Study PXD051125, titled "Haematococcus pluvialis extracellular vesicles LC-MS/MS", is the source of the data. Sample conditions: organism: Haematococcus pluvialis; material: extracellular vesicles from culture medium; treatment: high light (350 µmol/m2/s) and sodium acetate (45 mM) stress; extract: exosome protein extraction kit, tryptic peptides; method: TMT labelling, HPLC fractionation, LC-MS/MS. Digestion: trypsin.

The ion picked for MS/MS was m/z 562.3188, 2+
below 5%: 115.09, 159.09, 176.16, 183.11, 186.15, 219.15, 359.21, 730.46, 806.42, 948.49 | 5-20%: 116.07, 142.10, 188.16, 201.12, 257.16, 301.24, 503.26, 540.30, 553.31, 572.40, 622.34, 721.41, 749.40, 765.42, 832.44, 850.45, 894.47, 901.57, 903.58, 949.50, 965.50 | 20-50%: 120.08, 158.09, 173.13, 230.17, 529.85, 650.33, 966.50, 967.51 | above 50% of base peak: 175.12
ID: [TMT6plex]-EGSFVTVR - firm
Chemical formula: C47[13C]4H83N12[15N]O15
Share of listed intensity explained: 62%
Bonds covered: 6 of 7
Protein: Large ribosomal subunit protein uL2c (rpl2, A0A0S2ID99)
Peak labels:
m/z 175.12: y1
m/z 765.42: y7
m/z 359.21: b1
m/z 503.26: b3
m/z 650.33: b4
m/z 749.40: b5
m/z 850.45: b6
m/z 158.09: y1-NH3
m/z 257.16: y2-NH3
m/z 832.44: b6-H2O
m/z 622.34: a4
m/z 721.41: a5
m/z 553.31: precursor-H2O^2+
m/z 173.13: internal VT-CO
m/z 183.11: internal VT-H2O
m/z 201.12: internal VT
m/z 120.08: F immonium
m/z 230.17: intact tag